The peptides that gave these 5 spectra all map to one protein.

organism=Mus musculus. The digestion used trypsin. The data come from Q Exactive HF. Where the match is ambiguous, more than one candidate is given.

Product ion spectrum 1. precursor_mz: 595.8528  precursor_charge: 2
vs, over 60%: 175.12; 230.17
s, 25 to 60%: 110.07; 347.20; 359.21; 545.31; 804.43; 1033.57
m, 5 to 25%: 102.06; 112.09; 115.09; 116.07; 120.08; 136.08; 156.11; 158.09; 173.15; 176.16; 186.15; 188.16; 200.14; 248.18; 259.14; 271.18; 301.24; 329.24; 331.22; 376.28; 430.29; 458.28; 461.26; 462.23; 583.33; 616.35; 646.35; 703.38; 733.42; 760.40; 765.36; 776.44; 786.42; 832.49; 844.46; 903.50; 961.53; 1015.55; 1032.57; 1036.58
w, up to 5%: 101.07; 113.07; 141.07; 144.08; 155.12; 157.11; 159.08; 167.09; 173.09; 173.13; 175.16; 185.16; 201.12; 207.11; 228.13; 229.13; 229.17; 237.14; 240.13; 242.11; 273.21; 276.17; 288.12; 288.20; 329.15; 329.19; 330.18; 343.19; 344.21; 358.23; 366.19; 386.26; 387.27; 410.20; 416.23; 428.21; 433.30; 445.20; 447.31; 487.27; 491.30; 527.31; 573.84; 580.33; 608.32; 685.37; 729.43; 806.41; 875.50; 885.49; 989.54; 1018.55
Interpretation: (tmt)-EVSTGTVLR
Match confidence: 99%
Ion assignments:
tag ion 230.17
y1 175.12
b6 804.43
b1 359.21
b3 545.31
y1-NH3 158.09
b5 703.38
y8 832.49
b6-H2O 786.42
a1 331.22
y2-NH3 271.18
b2 458.28
a6 776.44
y7 733.42
immonium R-NH3 112.09
a2 430.29
b7 903.50
immonium E 102.06
a7 875.50
y1-H2O 157.11
b7-H2O 885.49
b3-H2O 527.31
y2 288.20
y3 387.27
b5-H2O 685.37

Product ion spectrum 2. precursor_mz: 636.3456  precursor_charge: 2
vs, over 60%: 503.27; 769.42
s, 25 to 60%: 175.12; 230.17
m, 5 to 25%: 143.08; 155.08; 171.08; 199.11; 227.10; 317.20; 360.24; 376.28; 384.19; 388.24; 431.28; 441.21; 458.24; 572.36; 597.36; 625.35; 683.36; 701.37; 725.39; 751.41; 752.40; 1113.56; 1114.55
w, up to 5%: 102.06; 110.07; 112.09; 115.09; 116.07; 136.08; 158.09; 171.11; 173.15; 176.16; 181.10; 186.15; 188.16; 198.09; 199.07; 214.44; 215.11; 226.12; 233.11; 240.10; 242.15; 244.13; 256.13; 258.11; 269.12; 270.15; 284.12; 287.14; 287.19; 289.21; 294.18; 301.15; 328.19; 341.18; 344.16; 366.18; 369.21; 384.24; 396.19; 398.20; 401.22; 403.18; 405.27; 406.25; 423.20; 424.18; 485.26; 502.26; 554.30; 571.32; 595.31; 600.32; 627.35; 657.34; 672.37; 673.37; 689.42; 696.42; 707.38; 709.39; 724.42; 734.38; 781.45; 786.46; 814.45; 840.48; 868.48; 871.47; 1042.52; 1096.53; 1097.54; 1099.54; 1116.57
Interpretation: (tmt)-SADPTLGPER
Match confidence: 99%
Ion assignments:
y7 769.42
b3 503.27
tag ion 230.17
y1 175.12
y4-NH3 441.21
b5 701.37
y3-NH3 384.19
b1 317.20
b2 388.24
y7-H2O 751.41
internal GP 155.08
y7-NH3 752.40
y4 458.24
internal PE 227.10
internal PT 199.11
b5-H2O 683.36
a2 360.24
a1 289.21
b7 871.47
a5 673.37
immonium R-NH3 112.09
a6 786.46
y1-NH3 158.09
internal ADP 284.12
y5 571.32
b6 814.45
internal PT-H2O 181.10
y3 401.22
internal LG 171.11
b4 600.32
internal PTLG 369.21
y2-NH3 287.14
internal PTLGPE 595.31
y6 672.37
immonium E 102.06
b3-H2O 485.26

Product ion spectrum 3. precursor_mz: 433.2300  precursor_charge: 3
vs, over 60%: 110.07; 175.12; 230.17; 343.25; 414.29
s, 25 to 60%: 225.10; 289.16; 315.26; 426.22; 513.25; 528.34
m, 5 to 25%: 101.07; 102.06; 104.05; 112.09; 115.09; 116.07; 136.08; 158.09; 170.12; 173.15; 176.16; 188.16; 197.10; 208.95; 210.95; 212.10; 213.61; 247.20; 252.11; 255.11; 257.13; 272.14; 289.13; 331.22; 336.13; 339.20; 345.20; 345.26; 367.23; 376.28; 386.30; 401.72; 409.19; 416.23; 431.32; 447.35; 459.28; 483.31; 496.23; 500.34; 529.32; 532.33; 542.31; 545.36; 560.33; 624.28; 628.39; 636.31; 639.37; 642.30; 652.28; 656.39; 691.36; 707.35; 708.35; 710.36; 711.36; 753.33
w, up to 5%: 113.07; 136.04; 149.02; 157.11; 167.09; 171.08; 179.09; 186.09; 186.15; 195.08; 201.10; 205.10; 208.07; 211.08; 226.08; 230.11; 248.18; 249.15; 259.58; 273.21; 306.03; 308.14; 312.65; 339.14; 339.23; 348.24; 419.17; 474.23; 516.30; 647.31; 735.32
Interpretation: (tmt)-LANQESHNR
Match confidence: 90%
Ion assignments:
tag ion 230.17
b1 343.25
y1 175.12
b2 414.29
immonium H 110.07
y4 513.25
b3 528.34
y2 289.16
a1 315.26
internal SH 225.10
y3 426.22
y1-NH3 158.09
immonium E 102.06
y3^2 213.61
immonium R-NH3 112.09
immonium Q 101.07
y2-NH3 272.14
y5 642.30
a2 386.30
b4 656.39
a3 500.34
b4-NH3 639.37
y4-NH3 496.23
internal HN 252.11
y3-NH3 409.19
a4 628.39
y5-H2O 624.28
y6-NH3 753.33
y4^2 257.13
internal SH-CO 197.10
y1-H2O 157.11
internal SHN 339.14
y5-H2O^2 312.65
internal AN 186.09
y3-NH3^2 205.10

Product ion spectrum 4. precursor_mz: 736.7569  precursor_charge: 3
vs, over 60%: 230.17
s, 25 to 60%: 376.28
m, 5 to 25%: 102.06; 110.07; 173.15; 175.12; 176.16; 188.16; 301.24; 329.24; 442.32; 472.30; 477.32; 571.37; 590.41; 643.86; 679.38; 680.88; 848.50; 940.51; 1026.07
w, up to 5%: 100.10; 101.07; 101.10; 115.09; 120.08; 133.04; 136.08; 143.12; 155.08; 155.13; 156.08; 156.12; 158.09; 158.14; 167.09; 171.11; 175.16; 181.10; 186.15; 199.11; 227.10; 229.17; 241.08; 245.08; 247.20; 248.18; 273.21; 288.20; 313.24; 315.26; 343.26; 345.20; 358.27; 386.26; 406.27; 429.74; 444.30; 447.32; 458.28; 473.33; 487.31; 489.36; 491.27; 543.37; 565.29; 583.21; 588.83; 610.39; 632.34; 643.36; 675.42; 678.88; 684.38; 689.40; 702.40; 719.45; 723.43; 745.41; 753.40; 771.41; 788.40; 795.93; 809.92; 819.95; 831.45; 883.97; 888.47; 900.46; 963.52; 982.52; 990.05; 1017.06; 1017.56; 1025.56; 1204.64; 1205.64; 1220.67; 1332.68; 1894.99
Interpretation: (tmt)-VLEMEGK(tmt)DEEITK(tmt)
Match confidence: 99%
Ion assignments:
tag ion 230.17
y1 376.28
b1 329.24
a1 301.24
b3 571.37
y2 477.32
immonium E 102.06
b2 442.32
b8^2 680.88
y12^2 940.51
y5 848.50
y3 590.41
b5 831.45
b10^2 809.92
y8^2 689.40
y6 963.52
b4 702.40
y4 719.45
b9^2 745.41
a3 543.37
y1-H2O 358.27
y11^2 883.97
b6 888.47

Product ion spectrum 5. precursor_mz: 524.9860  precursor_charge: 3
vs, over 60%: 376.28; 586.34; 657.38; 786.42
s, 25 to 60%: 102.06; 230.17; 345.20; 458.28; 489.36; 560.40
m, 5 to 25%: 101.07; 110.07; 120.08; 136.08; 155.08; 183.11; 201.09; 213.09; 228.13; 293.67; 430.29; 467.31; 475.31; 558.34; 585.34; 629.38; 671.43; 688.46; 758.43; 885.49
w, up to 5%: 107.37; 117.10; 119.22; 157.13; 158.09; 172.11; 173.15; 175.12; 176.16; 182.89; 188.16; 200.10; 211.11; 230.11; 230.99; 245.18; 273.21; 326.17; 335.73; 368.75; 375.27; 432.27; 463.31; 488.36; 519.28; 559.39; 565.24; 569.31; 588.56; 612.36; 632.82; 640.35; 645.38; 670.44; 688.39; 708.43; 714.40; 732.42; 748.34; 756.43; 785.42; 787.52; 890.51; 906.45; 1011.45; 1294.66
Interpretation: (tmt)-DLQAEVQALK(tmt)
Match confidence: 99%
Ion assignments:
y1 376.28
b5 786.42
b3 586.34
b4 657.38
y2 489.36
tag ion 230.17
y3 560.40
b2 458.28
b1 345.20
immonium E 102.06
a5 758.43
y4-NH3 671.43
y4 688.46
immonium Q 101.07
a4 629.38
a2 430.29
internal AE 201.09
internal VQ 228.13
b6 885.49
b4-NH3 640.35
y4-H2O 670.44
internal QA-CO 172.11
y2^2 245.18
b3-NH3 569.31
internal QA 200.10
y5 787.52

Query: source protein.
Filamin-A-interacting protein 1 (Filip1, Q9CS72).

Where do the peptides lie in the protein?
LANQESHNR (321-329), VLEMEGKDEEITK (387-399), DLQAEVQALK (719-728), SADPTLGPER (967-976), EVSTGTVLR (1103-1111).

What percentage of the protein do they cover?
51 of the 1214 residues, or 4%.